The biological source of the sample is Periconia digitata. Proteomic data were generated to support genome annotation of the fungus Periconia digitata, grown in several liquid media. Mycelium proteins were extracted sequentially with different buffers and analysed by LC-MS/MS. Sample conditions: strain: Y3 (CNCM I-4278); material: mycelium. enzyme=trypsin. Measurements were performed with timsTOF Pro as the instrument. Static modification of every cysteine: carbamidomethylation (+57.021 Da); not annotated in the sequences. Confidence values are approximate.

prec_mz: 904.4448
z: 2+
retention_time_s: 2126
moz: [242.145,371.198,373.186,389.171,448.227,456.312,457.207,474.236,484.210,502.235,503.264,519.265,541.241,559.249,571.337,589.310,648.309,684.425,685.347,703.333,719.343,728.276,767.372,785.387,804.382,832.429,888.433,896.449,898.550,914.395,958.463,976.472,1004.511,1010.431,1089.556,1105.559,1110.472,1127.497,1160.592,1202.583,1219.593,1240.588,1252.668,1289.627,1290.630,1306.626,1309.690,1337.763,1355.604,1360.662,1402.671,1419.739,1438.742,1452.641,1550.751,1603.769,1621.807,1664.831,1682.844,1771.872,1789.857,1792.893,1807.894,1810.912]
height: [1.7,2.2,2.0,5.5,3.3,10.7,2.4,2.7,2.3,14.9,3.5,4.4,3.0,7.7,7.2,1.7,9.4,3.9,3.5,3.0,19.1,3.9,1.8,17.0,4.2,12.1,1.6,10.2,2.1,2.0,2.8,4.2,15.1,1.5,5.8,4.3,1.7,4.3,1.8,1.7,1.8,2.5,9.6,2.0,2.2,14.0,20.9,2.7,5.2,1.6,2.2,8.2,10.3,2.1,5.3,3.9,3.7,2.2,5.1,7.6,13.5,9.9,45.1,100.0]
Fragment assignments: y3 = 448.227, y4 = 519.265, y5 = 648.309, y6 = 719.343, y7 = 832.429, y9 = 1004.511, y10 = 1105.559, y11 = 1219.593, y12 = 1306.626, y13 = 1419.739, y14 = 1550.751, y15 = 1621.807, b6 = 589.310, b7 = 703.333, b8 = 804.382, b10 = 976.472, b11 = 1089.556, b12 = 1160.592, b13 = 1289.627, b14 = 1360.662, y4-NH3 = 502.235, y11-NH3 = 1202.583, y13-NH3 = 1402.671, y14-NH3²⁺ = 767.372, y15-H2O = 1603.769, b10-H2O = 958.463, parent = 1807.894, b13+i = 1290.630
Peptide: SVAMLSNTTAIAEAWSR (0.99)
PTMs: none
Theoretical neutral mass: 1806.8934 Da
Precursor error: -10.2 ppm
Matched intensity: 40%
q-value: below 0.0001
Protein: Tubulin alpha chain (PDIGIT_LOCUS4591, A0A9W4UB85)
Taxon: Periconia digitata
Measured neutral mass: 1806.875 Da
Order not shown by the fragments: S1-V2, T9-A10, W15-R17